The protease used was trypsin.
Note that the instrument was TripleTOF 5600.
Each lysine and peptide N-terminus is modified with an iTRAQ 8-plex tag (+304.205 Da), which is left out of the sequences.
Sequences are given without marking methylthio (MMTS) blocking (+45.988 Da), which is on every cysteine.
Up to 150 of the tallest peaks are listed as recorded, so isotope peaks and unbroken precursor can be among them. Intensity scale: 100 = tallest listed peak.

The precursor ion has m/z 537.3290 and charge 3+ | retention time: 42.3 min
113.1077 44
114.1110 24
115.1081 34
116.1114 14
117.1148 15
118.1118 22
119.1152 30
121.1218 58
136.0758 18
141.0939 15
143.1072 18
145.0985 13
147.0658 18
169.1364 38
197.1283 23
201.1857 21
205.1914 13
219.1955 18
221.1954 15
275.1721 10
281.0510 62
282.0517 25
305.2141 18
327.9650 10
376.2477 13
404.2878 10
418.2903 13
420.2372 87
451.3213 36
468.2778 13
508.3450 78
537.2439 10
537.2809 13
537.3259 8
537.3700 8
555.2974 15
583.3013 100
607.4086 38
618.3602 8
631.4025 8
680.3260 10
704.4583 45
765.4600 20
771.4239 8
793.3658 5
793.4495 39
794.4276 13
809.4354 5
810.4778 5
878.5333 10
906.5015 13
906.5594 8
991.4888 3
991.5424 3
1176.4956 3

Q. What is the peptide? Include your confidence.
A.
1. DYPLIPVGK	0.99

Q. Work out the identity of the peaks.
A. 583.3013 b2, 420.2372 b1, 508.3450 y2, 121.1218 reporter ion, 704.4583 y4, 113.1077 reporter ion, 793.4495 b4, 607.4086 y3, 451.3213 y1, 115.1081 reporter ion, 119.1152 reporter ion, 114.1110 reporter ion, 197.1283 internal PV, 118.1118 reporter ion, 136.0758 Imm-Y, 305.2141 tag ion, 555.2974 a2, 117.1148 reporter ion, 116.1114 reporter ion

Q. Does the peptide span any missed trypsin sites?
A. None.

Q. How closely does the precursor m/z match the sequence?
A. The error is -3.0 ppm, given a calculated m/z of 537.3306.

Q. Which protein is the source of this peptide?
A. Catalase (CAT, P04040), residues 307 to 315; it is shared, with other genes numbering 1.

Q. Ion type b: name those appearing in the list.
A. b1, b2 and b4.